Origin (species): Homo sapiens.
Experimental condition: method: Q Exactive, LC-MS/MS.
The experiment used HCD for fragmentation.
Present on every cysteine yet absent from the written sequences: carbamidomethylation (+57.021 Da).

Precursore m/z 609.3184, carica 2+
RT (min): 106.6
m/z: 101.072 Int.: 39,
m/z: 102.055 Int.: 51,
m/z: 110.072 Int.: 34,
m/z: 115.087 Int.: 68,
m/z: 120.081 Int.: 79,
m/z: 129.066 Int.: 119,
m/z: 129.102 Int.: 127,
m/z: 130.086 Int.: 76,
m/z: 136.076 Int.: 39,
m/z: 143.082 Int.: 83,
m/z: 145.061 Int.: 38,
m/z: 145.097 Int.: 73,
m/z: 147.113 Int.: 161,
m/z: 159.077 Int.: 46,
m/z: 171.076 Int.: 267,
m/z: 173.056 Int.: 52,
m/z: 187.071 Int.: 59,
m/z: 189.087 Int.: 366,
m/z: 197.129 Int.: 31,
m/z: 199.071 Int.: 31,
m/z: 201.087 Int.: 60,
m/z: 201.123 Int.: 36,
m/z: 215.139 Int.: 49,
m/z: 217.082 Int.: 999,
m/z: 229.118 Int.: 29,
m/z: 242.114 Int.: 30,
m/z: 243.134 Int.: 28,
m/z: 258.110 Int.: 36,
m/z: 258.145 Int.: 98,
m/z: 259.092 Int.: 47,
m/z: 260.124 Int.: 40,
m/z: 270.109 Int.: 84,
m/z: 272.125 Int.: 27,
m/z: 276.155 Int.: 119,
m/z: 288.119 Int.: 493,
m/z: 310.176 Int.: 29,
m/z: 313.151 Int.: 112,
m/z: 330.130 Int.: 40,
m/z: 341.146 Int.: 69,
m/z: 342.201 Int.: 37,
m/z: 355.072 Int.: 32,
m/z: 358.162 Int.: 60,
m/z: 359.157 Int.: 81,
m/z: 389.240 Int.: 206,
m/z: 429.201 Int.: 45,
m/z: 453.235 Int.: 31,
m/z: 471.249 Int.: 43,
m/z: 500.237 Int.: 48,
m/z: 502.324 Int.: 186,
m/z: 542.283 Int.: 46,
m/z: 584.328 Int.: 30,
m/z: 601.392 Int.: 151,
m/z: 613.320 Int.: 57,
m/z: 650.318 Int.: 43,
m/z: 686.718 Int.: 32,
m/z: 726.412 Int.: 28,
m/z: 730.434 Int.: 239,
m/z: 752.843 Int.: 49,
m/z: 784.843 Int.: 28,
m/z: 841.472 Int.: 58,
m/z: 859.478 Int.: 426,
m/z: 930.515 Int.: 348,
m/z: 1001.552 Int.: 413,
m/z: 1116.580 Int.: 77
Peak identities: 147.113 (y(1)); 276.155 (y(2)); 389.240 (y(3)); 502.324 (y(4)); 601.392 (y(5)); 730.434 (y(6)); 859.478 (y(7)); 930.515 (y(8)); 1001.552 (y(9)); 1116.580 (y(10)); 217.082 (b(2)); 288.119 (b(3)); 359.157 (b(4)); 129.102 (y(1)-H2O); 130.086 (y(1)-NH3); 258.145 (y(2)-H2O); 841.472 (y(7)-H2O); 199.071 (b(2)-H2O); 270.109 (b(3)-H2O); 341.146 (b(4)-H2O); 189.087 (a(2)); 260.124 (a(3)); 115.087 (int(AA-CO)); 143.082 (int(AA)); 159.077 (int(DA-CO)); 187.071 (int(DA)); 201.087 (int(AE)); 201.123 (int(EV-CO)); 215.139 (int(LE-CO)); 229.118 (int(EV)); 243.134 (int(LE)); 258.110 (int(DAA)); 259.092 (int(EE)); 272.125 (int(AAE)); 330.130 (int(AEE)); 342.201 (int(EVL)); 358.162 (int(EEV)); 429.201 (int(AEEV)); 471.249 (int(EEVL)); 102.055 (immonium E)
Sequences that fit:
1) TDAAEEVLLEK [99%]
Modified residues: none
Precursor error: +2.9 ppm
Cleavages seen: 10 of 10
Protein: 3-hydroxyisobutyryl-CoA hydrolase, mitochondrial (HIBCH, Q6NVY1)
Location: 32-42
Species: Homo sapiens
Neutral mass: 1216.622 Da